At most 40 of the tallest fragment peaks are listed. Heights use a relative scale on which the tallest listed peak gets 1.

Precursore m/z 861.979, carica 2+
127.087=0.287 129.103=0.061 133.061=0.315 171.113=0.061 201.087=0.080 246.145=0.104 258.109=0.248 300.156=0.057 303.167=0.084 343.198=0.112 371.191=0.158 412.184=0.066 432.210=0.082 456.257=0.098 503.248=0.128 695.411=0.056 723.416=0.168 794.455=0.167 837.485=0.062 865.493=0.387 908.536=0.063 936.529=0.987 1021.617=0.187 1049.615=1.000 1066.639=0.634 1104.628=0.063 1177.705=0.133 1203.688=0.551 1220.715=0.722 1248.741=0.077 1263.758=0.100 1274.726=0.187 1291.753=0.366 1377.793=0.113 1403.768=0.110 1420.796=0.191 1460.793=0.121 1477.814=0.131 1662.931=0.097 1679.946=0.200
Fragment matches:
ion	m/z
y1	133.06
b2	171.11
internal AE	201.09
y2	246.15
internal AEG	258.11
b3	300.16
y3	303.17
internal AEGL	371.19
y4	432.21
b4	456.26
y5	503.25
b7	723.42
b8	794.46
b9	865.49
a10	908.54
b10	936.53
a11	1021.62
b11	1049.62
b12-NH3	1203.69
b12	1220.72
a13	1263.76
b13-NH3	1274.73
b13	1291.75
b14-NH3	1403.77
b14	1420.80
b15-NH3	1460.79
b15	1477.81
Match: VAERPAVAAALK(carb)AEGLN, probability 90%
Share of listed intensity explained: 78%
Backbone bonds with an ion: 13 of 16
Neutral mass: 1721.943 Da
Residues whose order the peaks leave open: V1-A2, P5-V7

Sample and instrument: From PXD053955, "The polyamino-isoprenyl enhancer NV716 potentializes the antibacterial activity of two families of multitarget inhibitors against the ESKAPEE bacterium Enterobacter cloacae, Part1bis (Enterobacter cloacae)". The sample was sourced from Enterobacter cloacae. The sample was digested using trypsin. Acquired on Q Exactive Plus. Charge deconvolution was applied to those fragments whose charge was readable.